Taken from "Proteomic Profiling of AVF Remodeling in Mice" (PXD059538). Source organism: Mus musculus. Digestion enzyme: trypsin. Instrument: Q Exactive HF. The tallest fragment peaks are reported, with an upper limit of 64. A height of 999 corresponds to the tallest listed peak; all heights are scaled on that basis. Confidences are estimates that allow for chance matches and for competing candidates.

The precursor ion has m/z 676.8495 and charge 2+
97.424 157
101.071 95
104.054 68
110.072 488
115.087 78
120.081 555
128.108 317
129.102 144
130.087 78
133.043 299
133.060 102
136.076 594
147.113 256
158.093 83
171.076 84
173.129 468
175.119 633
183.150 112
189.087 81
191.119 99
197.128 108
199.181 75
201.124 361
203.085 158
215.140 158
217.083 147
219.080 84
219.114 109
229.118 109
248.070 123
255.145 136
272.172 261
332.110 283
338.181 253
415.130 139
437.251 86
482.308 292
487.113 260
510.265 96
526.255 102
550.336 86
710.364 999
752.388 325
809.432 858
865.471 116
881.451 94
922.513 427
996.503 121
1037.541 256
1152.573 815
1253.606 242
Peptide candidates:
#1 VTDDLVC(+57.02)LVYR [very strong, 99%]
Chemical formula: C59H97N15O19S; Calculated mass: 1351.6806 Da; Matched intensity: 58%; Protein: Signal recognition particle 9 kDa protein (Srp9, P49962); Residues: 42-52; Protein's organism: Mus musculus; Order not shown by the fragments: none
Peak assignments: [(175.119, "y1"), (338.181, "y2"), (437.251, "y3"), (550.336, "y4"), (710.364, "y5"), (809.432, "y6"), (922.513, "y7"), (1037.541, "y8"), (1152.573, "y9"), (1253.606, "y10"), (201.124, "b2"), (158.093, "y1-NH3"), (510.265, "y8-H2O^2"), (526.255, "b5-H2O"), (173.129, "a2"), (189.087, "internal-TD-CO"), (217.083, "internal-TD"), (229.118, "internal-DL"), (332.110, "internal-TDD"), (133.043, "imm C(cam)"), (136.076, "imm Y")]